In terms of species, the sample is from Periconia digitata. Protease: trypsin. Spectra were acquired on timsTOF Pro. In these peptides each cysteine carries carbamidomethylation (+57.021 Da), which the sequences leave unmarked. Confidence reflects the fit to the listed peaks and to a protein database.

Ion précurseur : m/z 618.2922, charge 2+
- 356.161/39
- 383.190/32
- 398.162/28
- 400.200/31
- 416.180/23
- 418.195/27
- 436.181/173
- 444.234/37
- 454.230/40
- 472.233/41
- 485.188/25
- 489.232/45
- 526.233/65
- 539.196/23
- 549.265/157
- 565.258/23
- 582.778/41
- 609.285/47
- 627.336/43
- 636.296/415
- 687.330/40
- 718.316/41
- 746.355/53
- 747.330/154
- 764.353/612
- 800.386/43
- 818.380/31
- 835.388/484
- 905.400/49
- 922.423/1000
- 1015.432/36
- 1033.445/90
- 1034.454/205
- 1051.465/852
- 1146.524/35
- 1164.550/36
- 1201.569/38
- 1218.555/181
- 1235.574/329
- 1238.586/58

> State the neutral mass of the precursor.
First m/z − 1.00728, then × 2: 1234.570 Da.

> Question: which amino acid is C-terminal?
Lysine, symbol K.

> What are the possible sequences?
ALESAQSLCEK (near certain)

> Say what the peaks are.
b4-H2O	383.190
y7^2	418.195
y3	436.181
b5-H2O	454.230
b5	472.233
y9^2	526.233
y4	549.265
y10^2	582.778
prec-H2O^2	609.285
y5	636.296
b7	687.330
y6-H2O	746.355
y6-NH3	747.330
y6	764.353
y7	835.388
y8-NH3	905.400
y8	922.423
y9-H2O	1033.445
y9	1051.465
y10-H2O	1146.524
y10	1164.550
prec	1235.574

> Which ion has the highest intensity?
m/z 922.423 is due to y8, that is, the last 8 residues (SAQSLCEK), charge 1+.

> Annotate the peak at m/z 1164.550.
m/z 1164.550 corresponds to y10, i.e. the last 10 residues (LESAQSLCEK), charge 1+.

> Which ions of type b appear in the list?
b5 and b7.